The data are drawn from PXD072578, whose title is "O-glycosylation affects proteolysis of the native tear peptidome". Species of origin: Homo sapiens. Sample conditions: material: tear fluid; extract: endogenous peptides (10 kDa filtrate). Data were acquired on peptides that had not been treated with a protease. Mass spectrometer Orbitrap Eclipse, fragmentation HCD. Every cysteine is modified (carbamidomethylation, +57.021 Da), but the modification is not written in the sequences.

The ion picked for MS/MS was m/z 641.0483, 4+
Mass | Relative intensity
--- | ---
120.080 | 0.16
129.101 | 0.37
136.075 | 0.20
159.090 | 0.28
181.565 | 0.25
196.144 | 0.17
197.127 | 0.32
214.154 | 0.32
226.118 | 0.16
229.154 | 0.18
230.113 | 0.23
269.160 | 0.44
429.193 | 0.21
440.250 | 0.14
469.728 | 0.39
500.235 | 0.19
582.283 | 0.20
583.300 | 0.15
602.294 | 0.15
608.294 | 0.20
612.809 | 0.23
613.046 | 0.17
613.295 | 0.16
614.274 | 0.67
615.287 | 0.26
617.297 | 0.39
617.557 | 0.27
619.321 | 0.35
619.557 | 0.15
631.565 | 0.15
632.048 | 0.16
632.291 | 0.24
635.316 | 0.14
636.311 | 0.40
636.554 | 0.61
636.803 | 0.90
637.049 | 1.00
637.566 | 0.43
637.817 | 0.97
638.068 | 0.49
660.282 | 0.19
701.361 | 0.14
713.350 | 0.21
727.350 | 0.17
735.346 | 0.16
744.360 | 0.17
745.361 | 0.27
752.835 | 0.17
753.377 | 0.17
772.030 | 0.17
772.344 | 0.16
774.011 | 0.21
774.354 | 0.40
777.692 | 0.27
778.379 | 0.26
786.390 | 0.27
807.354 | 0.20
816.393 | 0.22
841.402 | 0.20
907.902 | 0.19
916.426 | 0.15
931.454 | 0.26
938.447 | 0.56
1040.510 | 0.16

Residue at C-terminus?
Leucine or isoleucine (L/I)

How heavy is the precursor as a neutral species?
2560.164 Da, found by subtracting 1.00728 from the m/z and multiplying the difference by 4.

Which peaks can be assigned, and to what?
269.160 = y2 +HL, 429.193 = y3 +C, 500.235 = y4 +A, 614.274 = y5 +N, 713.350 = y6 +V, 841.402 = y8 +GA, 938.447 = y9 +P, 469.728 = y9++, 612.809 = y12++ +GKT, 727.350 = y14++ +ND, 807.354 = y15++ +C, 774.011 = y20+++, 745.361 = b6-NH3, 931.454 = b7-NH3, 660.282 = b10-H2O++, 752.835 = b12-H2O++, 916.426 = b16-NH3++, 214.154 = a2, 636.554 = precursor-H2O++++, 636.803 = precursor-NH3++++, 226.118 = internal PGA, 136.075 = immonium Y, 159.090 = immonium W, 637.049 = precursor-NH3++++ iso1

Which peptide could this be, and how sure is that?
QINSRYWCNDGKTPGAVNACHL
Probability correct: 99%

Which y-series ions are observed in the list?
y2, y3, y4, y5, y6, y8, y9, y12, y14, y15 and y20.